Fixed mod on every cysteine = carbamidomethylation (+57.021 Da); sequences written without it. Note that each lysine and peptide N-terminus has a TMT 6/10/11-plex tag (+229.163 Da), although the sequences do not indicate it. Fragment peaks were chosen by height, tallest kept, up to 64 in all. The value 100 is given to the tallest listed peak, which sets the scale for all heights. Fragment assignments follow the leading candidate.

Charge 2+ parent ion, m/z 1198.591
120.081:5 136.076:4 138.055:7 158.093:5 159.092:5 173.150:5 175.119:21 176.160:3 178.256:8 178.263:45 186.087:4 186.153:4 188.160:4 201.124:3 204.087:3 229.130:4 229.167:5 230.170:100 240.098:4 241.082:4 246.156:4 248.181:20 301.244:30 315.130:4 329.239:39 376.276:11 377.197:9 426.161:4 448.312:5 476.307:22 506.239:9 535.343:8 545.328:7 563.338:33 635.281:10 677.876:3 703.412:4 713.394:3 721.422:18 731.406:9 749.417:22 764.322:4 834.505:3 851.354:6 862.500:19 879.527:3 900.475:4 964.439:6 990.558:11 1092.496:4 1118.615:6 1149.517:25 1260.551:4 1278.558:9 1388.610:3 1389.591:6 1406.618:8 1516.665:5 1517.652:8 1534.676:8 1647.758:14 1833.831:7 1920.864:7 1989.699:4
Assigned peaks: 120.081 imm F, 158.093 y1-NH3, 159.092 imm W, 175.119 y1, 186.087 GQ internal, 201.124 LS internal, 229.130 y2-NH3, 230.170 cleaved tag, 246.156 y2, 301.244 a1, 315.130 QEG internal, 329.239 b1, 377.197 y3, 448.312 a2, 476.307 b2, 506.239 y4, 535.343 a3, 545.328 b3-H2O, 563.338 b3, 635.281 y5, 721.422 a4, 731.406 b4-H2O, 749.417 b4, 764.322 y6, 834.505 a5, 851.354 y7, 862.500 b5, 964.439 y8, 990.558 b6, 1092.496 y9, 1118.615 b7, 1149.517 y10, 1260.551 y11-H2O, 1278.558 y11, 1388.610 y12-H2O, 1389.591 y12-NH3, 1406.618 y12, 1516.665 y13-H2O, 1517.652 y13-NH3, 1534.676 y13, 1647.758 y14, 1833.831 y15, 1920.864 y16
Call: VFSWLQQEGQLSEEEMAR, confident, 99%
Formula: C102[13C]4H163N26[15N]O34S; Theoretical neutral mass: 2395.1681 Da; Share of listed intensity explained: 78%; Bond coverage: 17 of 17; Precursor neutral mass: 2395.167 Da; Order not shown by the fragments: none

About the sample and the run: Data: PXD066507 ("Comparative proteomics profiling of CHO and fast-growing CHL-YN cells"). Organism(s): Cricetulus griseus. For digestion, trypsin was used. These are HCD spectra acquired on Orbitrap Fusion Lumos.